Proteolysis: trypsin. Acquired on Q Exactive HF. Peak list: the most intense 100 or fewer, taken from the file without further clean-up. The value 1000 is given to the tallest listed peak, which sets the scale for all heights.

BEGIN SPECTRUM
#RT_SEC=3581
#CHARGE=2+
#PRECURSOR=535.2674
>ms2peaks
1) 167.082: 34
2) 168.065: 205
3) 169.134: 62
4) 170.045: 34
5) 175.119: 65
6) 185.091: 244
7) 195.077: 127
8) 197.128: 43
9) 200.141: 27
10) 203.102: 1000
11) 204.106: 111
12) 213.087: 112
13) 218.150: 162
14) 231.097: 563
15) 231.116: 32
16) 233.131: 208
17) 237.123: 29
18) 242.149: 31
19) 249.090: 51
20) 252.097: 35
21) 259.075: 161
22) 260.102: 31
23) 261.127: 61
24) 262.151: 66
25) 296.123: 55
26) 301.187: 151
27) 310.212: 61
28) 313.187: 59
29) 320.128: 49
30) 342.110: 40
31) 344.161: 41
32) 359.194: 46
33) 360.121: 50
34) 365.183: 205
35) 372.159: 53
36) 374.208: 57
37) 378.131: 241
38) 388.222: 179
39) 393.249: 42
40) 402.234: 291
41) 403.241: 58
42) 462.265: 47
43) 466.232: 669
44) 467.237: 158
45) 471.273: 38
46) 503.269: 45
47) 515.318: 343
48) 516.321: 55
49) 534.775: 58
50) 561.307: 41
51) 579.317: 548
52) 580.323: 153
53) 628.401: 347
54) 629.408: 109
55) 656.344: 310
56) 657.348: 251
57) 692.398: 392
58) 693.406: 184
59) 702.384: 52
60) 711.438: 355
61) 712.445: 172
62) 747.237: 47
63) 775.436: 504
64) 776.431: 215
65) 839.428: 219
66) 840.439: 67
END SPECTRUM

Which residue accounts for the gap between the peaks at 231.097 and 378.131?
The difference is 147.034, which corresponds to methionine (M) with oxidation, residue mass 147.035.

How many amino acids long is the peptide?
It has 9 residues.

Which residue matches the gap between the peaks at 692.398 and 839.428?
Spacing 147.030 -> methionine (M) with oxidation, residue mass 147.035.

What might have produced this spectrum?
TEM(+15.99)LLTM(+15.99)AK - 99%

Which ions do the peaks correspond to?
203.102 a2
466.232 y4
231.097 b2
579.317 y5
775.436 y7-CH4SO
692.398 y6
628.401 y6-CH4SO
515.318 y5-CH4SO
402.234 y4-CH4SO
378.131 b3
839.428 y7
233.131 internal M(+15.99)L-CO
365.183 y3
693.406 y6 13C
218.150 y2
467.237 y4 13C
580.323 y5 13C
301.187 y3-CH4SO
213.087 b2-H2O
204.106 a2 13C
629.408 y6-CH4SO 13C
261.127 internal M(+15.99)L
403.241 y4-CH4SO 13C
374.208 internal M(+15.99)LL
516.321 y5-CH4SO 13C
249.090 internal TM(+15.99)
360.121 b3-H2O
320.128 internal TM(+15.99)A
503.269 p-CH4SO(2+)
561.307 y5-H2O

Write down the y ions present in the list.
y2, y3, y4, y5, y6 and y7.

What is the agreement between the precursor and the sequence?
The calculated m/z comes out at 535.2670, for an error of +0.7 ppm.

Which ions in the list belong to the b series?
b2 and b3.